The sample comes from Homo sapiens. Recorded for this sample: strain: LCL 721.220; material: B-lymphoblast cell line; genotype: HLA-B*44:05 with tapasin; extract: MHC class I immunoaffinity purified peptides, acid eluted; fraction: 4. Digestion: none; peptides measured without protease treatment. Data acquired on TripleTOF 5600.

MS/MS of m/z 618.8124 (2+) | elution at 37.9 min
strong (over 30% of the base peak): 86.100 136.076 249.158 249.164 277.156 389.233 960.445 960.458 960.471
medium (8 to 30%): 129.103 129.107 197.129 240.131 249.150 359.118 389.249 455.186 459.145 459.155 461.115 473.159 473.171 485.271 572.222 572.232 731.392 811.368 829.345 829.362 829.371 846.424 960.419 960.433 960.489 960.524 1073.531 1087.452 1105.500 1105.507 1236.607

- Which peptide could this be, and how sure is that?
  {"YLNDDQVKEL": "99%"}

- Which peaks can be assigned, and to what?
  Imm-Y at 136.076, a2 at 249.158, b2 at 277.156, internal-DDQ at 359.118, y3 at 389.233, internal-NDDQ at 473.159, internal-QVKE at 485.271, y6 at 731.392, y7 at 846.424, y8 at 960.458, y9 at 1073.531, b9 at 1105.507, precursor at 1236.607

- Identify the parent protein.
  Splicing factor U2AF 65 kDa subunit (U2AF2, P26368), residues 269 to 278.

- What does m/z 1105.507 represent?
  m/z 1105.507 is identified as b9, representing the first 9 residues (YLNDDQVKE), charge 1+.

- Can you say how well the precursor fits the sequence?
  Taking 618.8090 as the calculated m/z, the error equals +5.5 ppm.